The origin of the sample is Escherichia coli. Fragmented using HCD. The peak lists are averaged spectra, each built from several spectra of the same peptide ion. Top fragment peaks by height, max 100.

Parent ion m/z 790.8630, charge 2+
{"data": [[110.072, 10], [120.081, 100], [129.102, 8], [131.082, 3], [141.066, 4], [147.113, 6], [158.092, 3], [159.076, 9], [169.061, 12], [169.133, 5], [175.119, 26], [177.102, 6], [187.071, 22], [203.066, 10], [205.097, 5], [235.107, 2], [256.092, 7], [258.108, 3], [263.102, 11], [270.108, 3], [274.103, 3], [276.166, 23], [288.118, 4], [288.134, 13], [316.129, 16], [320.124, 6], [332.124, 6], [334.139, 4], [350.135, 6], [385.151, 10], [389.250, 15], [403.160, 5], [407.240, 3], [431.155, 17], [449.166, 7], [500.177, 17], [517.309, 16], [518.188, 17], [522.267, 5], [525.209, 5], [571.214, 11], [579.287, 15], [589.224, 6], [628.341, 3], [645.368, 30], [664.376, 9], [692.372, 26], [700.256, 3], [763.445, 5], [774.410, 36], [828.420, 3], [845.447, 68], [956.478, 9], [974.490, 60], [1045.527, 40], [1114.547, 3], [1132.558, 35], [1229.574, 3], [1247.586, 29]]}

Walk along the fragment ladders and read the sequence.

At charge 2+, a precursor m/z of 790.8630 gives a neutral mass of 1579.711 Da.

Beginning at water plus a proton (19.018), read the y ions from the C-terminus:
y1 175.119: +156.101 = R
y2 276.166: +101.047 = T
y3 389.250: +113.084 = L/I
y4 517.309: +128.059 = Q
y5 645.368: +128.059 = Q
y6 774.410: +129.042 = E
y7 845.447: +71.037 = A
y8 974.490: +129.043 = E
y9 1045.527: +71.037 = A
y10 1132.558: +87.031 = S
y11 1247.586: +115.028 = D
From the final y ion to the whole peptide (MH+): 333.13 = perhaps F + W, or M(+15.99) + W (order unknown)

b series, read from the N-terminus, beginning at a proton (1.007):
b? 187.071: +186.064 = perhaps W, or A + D, or E + G (order unknown)
b? 334.139: +147.068 = F
b? 449.166: +115.027 = D

Putting the steps together: <gap 186.064>FDSAEAEQQLTR. This is not a full sequence. Any L could be I.

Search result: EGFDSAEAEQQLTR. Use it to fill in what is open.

EG accounts for the 186.064 gap (calc. 186.064).
The peptide's calculated mass is 1579.711 Da.

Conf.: near certain, 99%
What each peak is: 120.081 (imm. F) | 158.092 (y1-NH3) | 159.076 (a2) | 169.061 (b2-H2O) | 175.119 (y1) | 177.102 (internal GF-CO) | 187.071 (b2) | 203.066 (internal DS) | 205.097 (internal GF) | 235.107 (internal FD-CO) | 256.092 (internal DSA-H2O) | 258.108 (internal EQ) | 263.102 (internal FD) | 270.108 (internal SAE-H2O) | 274.103 (internal DSA) | 276.166 (y2) | 288.118 (internal SAE) | 316.129 (b3-H2O) | 320.124 (internal GFD) | 332.124 (internal FDS-H2O) | 334.139 (b3) | 350.135 (internal FDS) | 389.250 (y3) | 431.155 (b4-H2O) | 449.166 (b4) | 517.309 (y4) | 518.188 (b5-H2O) | 589.224 (b6-H2O) | 628.341 (y5-NH3) | 645.368 (y5) | 774.410 (y6) | 828.420 (y7-NH3) | 845.447 (y7) | 956.478 (y8-H2O) | 974.490 (y8) | 1045.527 (y9) | 1114.547 (y10-H2O) | 1132.558 (y10) | 1229.574 (y11-H2O) | 1247.586 (y11)